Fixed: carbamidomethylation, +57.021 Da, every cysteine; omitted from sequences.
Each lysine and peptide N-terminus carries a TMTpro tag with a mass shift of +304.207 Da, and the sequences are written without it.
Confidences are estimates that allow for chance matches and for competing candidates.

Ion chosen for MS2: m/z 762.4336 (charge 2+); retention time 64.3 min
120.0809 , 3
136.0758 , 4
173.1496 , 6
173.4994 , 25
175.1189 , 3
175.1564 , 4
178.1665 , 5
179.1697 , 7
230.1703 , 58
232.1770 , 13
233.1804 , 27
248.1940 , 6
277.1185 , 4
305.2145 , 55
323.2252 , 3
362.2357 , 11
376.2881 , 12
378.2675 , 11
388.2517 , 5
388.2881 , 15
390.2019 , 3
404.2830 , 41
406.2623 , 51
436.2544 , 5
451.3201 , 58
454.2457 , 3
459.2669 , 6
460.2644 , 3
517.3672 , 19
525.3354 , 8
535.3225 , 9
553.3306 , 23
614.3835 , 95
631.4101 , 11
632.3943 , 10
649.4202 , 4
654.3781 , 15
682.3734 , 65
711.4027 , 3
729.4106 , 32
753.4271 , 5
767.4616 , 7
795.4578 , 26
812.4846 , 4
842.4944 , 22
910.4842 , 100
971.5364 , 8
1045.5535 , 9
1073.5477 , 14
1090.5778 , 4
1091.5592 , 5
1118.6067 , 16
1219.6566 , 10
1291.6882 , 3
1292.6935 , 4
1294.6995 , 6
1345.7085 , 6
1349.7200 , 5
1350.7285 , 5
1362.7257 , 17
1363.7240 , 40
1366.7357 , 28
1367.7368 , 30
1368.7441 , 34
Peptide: TFELDYK, 99%
Molecular formula: C59[13C]14H112N10[15N]4O20 | Calculated monoisotopic mass: 1522.8528 Da | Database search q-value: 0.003 | Source protein: Beta-galactosidase (Glb1, A6I3N5) | Residues: 32-38 | Protein's organism: Rattus norvegicus | Order not fixed by the main ion series: none
Interpreted peaks: 120.0809 = imm F, 136.0758 = imm Y, 277.1185 = internal FE, 305.2145 = intact tag, 378.2675 = a1, 390.2019 = internal FEL, 406.2623 = b1, 451.3201 = y1, 525.3354 = a2, 535.3225 = b2-H2O, 553.3306 = b2, 614.3835 = y2, 654.3781 = a3, 682.3734 = b3, 711.4027 = y3-H2O, 729.4106 = y3, 753.4271 = parent-H2O²⁺, 767.4616 = a4, 795.4578 = b4, 842.4944 = y4, 910.4842 = b5, 971.5364 = y5, 1045.5535 = a6, 1073.5477 = b6, 1118.6067 = y6

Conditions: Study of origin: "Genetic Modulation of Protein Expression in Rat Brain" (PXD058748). Sample from Rattus norvegicus. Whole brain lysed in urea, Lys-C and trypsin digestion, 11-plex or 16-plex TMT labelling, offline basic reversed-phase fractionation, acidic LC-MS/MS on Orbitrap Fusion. Sample conditions: material: whole brain. Protease used: trypsin. MS/MS on Orbitrap Fusion, fragmentation by HCD.